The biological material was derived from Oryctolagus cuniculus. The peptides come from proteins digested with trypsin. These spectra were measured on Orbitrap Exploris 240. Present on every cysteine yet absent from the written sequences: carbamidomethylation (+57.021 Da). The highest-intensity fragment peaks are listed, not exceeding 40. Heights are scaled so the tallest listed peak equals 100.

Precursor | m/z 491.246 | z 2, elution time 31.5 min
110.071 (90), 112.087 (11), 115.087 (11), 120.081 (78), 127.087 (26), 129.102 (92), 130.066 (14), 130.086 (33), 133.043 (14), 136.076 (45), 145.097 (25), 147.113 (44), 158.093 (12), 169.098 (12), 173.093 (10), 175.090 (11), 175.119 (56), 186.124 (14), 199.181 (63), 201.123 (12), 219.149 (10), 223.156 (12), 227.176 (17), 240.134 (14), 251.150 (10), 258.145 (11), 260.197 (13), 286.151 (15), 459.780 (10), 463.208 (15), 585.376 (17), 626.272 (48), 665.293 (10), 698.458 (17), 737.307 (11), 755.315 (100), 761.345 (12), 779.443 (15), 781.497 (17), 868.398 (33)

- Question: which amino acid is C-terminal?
  R, that is, arginine.

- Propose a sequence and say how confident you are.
  * LLEYCQR | confident

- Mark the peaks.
  y5 755.315
a2 199.181
y1 175.119
y4 626.272
imm. Y 136.076
y6 868.398
b2 227.176
y2-NH3 286.151
y3 463.208
imm. C(cam) 133.043
y1-NH3 158.093
y5-H2O 737.307
imm. R-NH3 112.087

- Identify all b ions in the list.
  b2.

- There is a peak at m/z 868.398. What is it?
  m/z 868.398 corresponds to y6, i.e. the last 6 residues (LEYCQR), charge 1+.

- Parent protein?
  10-formyltetrahydrofolate dehydrogenase (ALDH1L1, G1T8P1), residues 698 to 704.

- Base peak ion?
  The peak at m/z 755.315 is the ion y5, which here means the last 5 residues (EYCQR), charge 1+.